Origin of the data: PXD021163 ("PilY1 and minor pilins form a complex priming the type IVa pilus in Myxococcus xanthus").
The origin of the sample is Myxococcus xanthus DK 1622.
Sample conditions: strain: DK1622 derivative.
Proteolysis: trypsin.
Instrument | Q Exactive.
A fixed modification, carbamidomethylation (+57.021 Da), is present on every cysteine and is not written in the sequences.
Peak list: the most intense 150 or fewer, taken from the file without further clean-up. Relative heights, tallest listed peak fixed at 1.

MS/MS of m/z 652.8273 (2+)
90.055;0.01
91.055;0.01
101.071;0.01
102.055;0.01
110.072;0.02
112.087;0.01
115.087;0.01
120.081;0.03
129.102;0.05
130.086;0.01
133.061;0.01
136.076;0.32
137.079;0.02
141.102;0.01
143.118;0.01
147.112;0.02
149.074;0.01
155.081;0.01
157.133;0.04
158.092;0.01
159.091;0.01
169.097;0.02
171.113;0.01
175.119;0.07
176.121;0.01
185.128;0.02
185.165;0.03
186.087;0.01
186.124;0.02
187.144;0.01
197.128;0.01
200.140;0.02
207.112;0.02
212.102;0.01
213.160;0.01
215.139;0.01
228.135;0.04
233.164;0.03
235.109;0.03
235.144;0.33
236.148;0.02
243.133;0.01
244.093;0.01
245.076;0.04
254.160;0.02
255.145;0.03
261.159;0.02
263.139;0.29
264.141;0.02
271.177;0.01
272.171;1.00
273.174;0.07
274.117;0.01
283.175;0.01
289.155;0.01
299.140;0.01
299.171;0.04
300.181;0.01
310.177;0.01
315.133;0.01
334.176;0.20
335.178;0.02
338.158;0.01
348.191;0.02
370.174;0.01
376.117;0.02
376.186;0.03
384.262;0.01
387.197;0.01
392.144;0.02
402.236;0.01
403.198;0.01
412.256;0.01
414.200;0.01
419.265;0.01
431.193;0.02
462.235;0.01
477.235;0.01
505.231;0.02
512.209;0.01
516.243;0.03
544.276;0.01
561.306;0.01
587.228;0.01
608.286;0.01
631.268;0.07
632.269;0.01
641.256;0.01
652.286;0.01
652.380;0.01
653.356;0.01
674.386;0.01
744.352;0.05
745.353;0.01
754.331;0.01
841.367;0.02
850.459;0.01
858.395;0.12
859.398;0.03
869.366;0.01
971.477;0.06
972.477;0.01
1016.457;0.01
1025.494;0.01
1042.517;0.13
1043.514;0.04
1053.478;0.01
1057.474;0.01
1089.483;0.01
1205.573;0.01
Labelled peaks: y1 +R = 175.119; y2 +P = 272.171; y3 +D = 387.197; y4 +E = 516.243; y5 +D = 631.268; y6 +I = 744.352; y7 +N = 858.395; y8 +L = 971.477; y9 +A = 1042.517; y10 +Y = 1205.573; b2 +VY = 263.139; b3 +A = 334.176; b5 +LN = 561.306; b6 +I = 674.386; y1-NH3 = 158.092; y2-H2O = 254.160; y2-NH3 = 255.145; y3-NH3 = 370.174; y7-NH3 = 841.367; y8-H2O++ = 477.235; y9-NH3 = 1025.494; b5-NH3 = 544.276; b9-NH3 = 1016.457; a2 = 235.144; int AL-CO = 157.133; int AL = 185.128; int LN-CO = 200.140; int YA-CO = 207.112; int LN = 228.135; int YA = 235.109; int DE = 245.076; int ALN = 299.171; int YAL = 348.191; int ALNI = 412.256; int YALN = 462.235; immonium E = 102.055; immonium R-NH3 = 112.087; immonium Y = 136.076; immonium Y iso1 = 137.079; y1 iso1 = 176.121; a2 iso1 = 236.148; b2 iso1 = 264.141; y2 iso1 = 273.174; b3 iso1 = 335.178; y5 iso1 = 632.269; y6 iso1 = 745.353; y7 iso1 = 859.398; y8 iso1 = 972.477; y9 iso1 = 1043.514
Top candidate: VYALNIDEDPR
Estimated confidence: 0.99
Modifications: none
Calculated monoisotopic mass: 1303.6408 Da
Error: -0.6 ppm
Bond coverage: 10 of 10
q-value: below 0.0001
Source protein: Thioredoxin family protein (MXAN_1913, Q1DB16)
Residues: 53-63
Taxon: Myxococcus xanthus
Measured neutral mass: 1303.640 Da
Order not fixed by the main ion series: none